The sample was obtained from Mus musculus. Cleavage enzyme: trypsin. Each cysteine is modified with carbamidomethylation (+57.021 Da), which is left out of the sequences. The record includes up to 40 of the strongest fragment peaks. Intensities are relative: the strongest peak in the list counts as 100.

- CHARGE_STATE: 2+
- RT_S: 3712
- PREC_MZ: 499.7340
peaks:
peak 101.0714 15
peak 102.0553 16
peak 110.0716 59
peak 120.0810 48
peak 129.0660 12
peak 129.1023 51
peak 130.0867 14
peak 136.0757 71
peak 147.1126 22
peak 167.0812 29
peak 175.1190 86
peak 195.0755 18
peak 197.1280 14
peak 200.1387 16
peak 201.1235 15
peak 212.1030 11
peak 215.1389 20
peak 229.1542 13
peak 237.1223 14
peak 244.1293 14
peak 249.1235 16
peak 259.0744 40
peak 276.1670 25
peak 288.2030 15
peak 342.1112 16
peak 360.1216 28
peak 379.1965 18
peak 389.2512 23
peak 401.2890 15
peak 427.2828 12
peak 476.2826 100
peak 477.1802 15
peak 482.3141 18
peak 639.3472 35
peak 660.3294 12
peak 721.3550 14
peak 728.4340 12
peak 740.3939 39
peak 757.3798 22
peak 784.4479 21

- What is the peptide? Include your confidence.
  #1 (pyro)-QM(ox)TYSLTR (prob. 0.99)

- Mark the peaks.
  101.0714 (imm Q), 136.0757 (imm Y), 175.1190 (y1+), 195.0755 (b2-CH4SO+), 197.1280 (internal LT-H2O), 201.1235 (internal SL), 215.1389 (internal LT), 259.0744 (b2+), 276.1670 (y2+), 342.1112 (b3-H2O+), 360.1216 (b3+), 389.2512 (y3+), 476.2826 (y4+), 639.3472 (y5+), 740.3939 (y6+)

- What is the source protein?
  Mitochondrial dicarboxylate carrier (Slc25a10, Q9QZD8), residues 70 to 77.

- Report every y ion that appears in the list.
  y1, y2, y3, y4, y5 and y6.

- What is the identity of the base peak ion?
  Assignment for m/z 476.2826: y4+, i.e. the last 4 residues (SLTR), charge 1+.